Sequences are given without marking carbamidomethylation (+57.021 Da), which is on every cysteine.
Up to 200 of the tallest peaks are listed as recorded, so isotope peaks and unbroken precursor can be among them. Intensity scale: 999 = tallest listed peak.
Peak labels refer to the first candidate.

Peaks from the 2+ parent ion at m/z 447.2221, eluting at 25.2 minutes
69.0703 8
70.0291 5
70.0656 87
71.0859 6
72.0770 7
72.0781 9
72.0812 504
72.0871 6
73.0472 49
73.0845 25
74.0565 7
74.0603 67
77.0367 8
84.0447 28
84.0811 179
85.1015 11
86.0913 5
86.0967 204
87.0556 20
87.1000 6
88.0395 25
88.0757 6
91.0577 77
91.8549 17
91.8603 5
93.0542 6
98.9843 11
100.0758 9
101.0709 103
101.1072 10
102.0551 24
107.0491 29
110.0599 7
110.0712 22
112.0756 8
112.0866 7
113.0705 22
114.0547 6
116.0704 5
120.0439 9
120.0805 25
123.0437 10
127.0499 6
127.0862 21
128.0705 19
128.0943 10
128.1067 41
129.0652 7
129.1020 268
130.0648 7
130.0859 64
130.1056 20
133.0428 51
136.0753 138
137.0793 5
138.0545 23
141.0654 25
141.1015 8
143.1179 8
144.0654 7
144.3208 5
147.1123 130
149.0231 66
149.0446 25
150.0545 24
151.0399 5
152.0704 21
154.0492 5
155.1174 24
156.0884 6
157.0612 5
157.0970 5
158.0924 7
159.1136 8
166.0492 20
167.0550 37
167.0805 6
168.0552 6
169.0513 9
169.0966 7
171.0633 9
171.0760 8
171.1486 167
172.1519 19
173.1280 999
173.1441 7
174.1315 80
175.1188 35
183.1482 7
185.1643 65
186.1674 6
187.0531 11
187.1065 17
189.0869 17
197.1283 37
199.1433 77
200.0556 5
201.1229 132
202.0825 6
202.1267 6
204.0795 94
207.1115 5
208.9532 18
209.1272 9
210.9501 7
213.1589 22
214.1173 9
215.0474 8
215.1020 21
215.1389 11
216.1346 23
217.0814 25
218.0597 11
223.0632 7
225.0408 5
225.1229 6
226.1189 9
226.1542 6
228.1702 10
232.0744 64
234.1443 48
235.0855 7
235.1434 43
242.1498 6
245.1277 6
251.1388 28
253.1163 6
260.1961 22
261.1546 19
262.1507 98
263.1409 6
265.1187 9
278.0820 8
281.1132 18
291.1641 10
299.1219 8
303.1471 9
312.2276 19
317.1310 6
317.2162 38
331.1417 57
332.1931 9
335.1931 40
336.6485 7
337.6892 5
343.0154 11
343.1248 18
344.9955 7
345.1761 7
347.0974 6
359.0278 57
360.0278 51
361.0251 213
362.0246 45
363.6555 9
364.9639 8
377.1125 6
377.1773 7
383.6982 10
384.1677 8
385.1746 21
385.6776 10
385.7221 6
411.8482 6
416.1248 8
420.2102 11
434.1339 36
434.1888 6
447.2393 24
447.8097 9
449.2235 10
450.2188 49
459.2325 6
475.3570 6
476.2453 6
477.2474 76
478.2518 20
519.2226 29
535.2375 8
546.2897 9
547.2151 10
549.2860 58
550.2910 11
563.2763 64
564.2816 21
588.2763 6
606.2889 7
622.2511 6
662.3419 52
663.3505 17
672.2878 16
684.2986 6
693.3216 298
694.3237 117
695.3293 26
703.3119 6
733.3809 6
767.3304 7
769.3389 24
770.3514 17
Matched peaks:
mz,ion
147.11,y1 +K
260.20,y2 +L
317.22,y3 +G
477.25,y4 +C
606.29,y5 +E
693.32,y6 +S
201.12,b2 +TV
129.10,y1-H2O
130.09,y1-NH3
588.28,y5-H2O
74.06,a1
173.13,a2
159.11,internal VS-CO
169.10,internal VS-H2O
187.11,internal VS
189.09,internal SE-CO
217.08,internal SE
218.06,internal CG
377.11,internal SEC
434.13,internal SECG
72.08,V immonium
84.04,E-H2O immonium
84.08,K-NH3 immonium
86.10,L/I immonium
101.11,K immonium
102.06,E immonium
133.04,C(cam) immonium
73.08,V immonium 13C
87.10,L/I immonium 13C
130.11,y1-H2O 13C
174.13,a2 13C
202.13,b2 13C
478.25,y4 13C
694.32,y6 13C
695.33,y6 13C2
Top hit: TVSECGLK
Assignment confidence: 99%
Formula: C36H64N10O14S | Matched intensity: 50% | Cleavages seen: 6 of 7 | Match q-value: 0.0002 | Protein's organism: Saccharomyces cerevisiae
Probably co-isolated: CAVSVDSR, 2+, precursor 447.21. Ions: y1 175.12, b2 232.07, y2 262.15, b3 331.14, y3 377.18, y4 476.25, y5 563.28, y6 662.34, y7 733.38

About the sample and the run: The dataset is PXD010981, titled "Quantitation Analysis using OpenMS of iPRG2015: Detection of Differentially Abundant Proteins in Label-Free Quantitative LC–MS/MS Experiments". The sample material stems from Saccharomyces cerevisiae. Recorded for this sample: strain: S288c (ATCC 204508); material: tryptic digest of whole cells with spiked-in protein digests; spike-in mixture: sample 1. The peptides come from proteins digested with trypsin. The instrument in this experiment was Q Exactive; ions were fragmented by HCD.